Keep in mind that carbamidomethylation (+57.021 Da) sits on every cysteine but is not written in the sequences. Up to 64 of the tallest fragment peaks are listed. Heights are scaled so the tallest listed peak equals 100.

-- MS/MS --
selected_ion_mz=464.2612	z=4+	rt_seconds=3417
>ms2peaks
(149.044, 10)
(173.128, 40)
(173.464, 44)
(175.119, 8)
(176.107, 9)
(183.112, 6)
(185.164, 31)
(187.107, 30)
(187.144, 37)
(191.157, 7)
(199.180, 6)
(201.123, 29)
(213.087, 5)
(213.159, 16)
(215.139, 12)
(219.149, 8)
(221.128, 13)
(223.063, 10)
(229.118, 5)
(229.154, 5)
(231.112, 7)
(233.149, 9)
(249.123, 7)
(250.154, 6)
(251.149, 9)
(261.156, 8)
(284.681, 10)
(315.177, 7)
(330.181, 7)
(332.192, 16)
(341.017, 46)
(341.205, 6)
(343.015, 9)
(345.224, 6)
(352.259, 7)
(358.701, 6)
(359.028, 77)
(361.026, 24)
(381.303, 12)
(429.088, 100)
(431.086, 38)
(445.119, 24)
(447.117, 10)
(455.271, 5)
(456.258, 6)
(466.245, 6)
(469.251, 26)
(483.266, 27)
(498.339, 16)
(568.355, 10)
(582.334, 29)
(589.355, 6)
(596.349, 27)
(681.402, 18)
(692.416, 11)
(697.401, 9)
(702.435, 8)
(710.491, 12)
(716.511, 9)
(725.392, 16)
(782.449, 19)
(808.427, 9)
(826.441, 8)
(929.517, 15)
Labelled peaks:
261.16: y3+
332.19: y4+
469.25: y5+
582.33: y6+
681.40: y7+
341.21: y7++
782.45: y8+
929.52: y9+
315.18: b3+
483.27: b5+
596.35: b6+
725.39: b7+
826.44: b8+
187.11: y2-NH3+
456.26: y9-H2O++
808.43: b8-H2O+
455.27: a5+
568.36: a6+
697.40: a7+
First choice: TGRPALETVFTVLHAGGK - 99%
Mods: none
Molecular formula: C83H136N24O24
Calculated mass: 1853.0159 Da
Precursor error: -0.1 ppm
Bond coverage: 12 of 17
Observed mass: 1853.016 Da
Order not shown by the fragments: T1-R3, P4-A5, G16-K18

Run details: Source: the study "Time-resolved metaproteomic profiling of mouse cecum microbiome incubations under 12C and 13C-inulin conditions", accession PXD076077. Enzymatic digestion was performed using trypsin. MS2 spectra: HCD, acquired on Orbitrap Fusion.